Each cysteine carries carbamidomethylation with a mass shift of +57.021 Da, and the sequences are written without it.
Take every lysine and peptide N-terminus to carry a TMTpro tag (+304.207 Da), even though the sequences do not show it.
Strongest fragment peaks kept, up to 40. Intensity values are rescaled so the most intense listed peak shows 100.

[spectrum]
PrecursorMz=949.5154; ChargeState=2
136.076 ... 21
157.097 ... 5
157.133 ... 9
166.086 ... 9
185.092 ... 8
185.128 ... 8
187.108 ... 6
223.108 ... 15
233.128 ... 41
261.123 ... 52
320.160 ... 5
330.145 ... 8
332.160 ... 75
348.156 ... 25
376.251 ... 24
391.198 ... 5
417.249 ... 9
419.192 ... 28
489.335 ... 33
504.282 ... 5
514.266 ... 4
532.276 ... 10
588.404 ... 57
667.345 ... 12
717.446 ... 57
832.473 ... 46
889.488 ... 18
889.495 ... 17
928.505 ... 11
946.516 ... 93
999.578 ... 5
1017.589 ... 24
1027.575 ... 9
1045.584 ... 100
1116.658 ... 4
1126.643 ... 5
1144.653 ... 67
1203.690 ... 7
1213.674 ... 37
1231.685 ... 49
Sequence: ALVEN[Deamidated]GGVVSPYALGF
P(correct): 99%
Modifications: deamidation on N5
Monoisotopic mass: 1897.0158 Da
Error: +0.3 ppm
Bonds covered: 12 of 15
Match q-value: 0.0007
Protein match: Very long-chain specific acyl-CoA dehydrogenase, mitochondrial (ACADVL, A0A9F2RBI8)
Position in protein: 652-667
Observed mass: 1897.016 Da
Ions assigned:
* 166.086 = y1
* 223.108 = y2
* 667.345 = y6
* 376.251 = b1
* 489.335 = b2
* 588.404 = b3
* 717.446 = b4
* 832.473 = b5
* 889.495 = b6
* 946.516 = b7
* 1045.584 = b8
* 1144.653 = b9
* 1231.685 = b10
* 928.505 = b7-H2O
* 1027.575 = b8-H2O
* 1126.643 = b9-H2O
* 1213.674 = b10-H2O
* 1017.589 = a8
* 1116.658 = a9
* 1203.690 = a10
* 157.097 = GV internal
* 157.133 = AL-CO internal
* 185.092 = SP internal
* 185.128 = AL internal
* 187.108 = VS internal
* 233.128 = PY-CO internal
* 261.123 = PY internal
* 330.145 = SPY-H2O internal
* 332.160 = PYA internal
* 348.156 = SPY internal
* 419.192 = SPYA internal
* 136.076 = imm(Y)

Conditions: The origin of the sample is Python bivittatus. Sample conditions: material: heart ventricle tissue; mixed: pooled feeding timepoints (TMT multiplex). Proteolysis was carried out with trypsin. Spectrometer: Q Exactive HF-X. Processing: isotope clusters collapsed and converted to charge 1; other peaks left as measured.